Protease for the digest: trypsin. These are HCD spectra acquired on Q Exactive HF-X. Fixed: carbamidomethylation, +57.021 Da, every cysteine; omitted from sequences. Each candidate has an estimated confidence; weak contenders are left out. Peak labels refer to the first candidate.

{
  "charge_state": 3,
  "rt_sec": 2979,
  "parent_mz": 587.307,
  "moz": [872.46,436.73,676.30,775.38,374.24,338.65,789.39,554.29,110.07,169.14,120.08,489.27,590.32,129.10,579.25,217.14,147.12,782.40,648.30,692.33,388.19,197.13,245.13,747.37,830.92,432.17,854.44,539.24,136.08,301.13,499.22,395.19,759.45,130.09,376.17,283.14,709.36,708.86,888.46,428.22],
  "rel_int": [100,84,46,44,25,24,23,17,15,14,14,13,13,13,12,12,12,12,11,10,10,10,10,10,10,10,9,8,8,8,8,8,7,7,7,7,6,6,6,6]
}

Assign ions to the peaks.
147.12: y1 +K, 374.24: y4 +GGI, 489.27: y5 +N[Deamidated], 590.32: y6 +T, 872.46: y9 +PGQ, 436.73: y9 2+, 708.86: y13 2+, 782.40: y14 2+ +F, 830.92: y15 2+ +P, 554.29: y15 3+, 197.13: b2 +VP, 388.19: b6 2+, 888.46: b7 +I, 129.10: y1-H2O, 130.09: y1-NH3, 854.44: y9-H2O, 428.22: y9-NH3 2+, 169.14: a2, 217.14: internal PF-CO, 245.13: internal PF, 283.14: internal PGQ, 301.13: internal YH, 376.17: internal PFM, 432.17: internal MYH, 499.22: internal PGQTN[Deamidated], 539.24: internal PFMY, 579.25: internal FMYH, 676.30: internal PFMYH, 789.39: internal PFMYHI, 110.07: immonium H, 120.08: immonium F, 136.08: immonium Y, 709.36: y13 2+ isotope

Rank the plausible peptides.
- VPFMYHIPGQTN[Deamidated]GGIK (99%)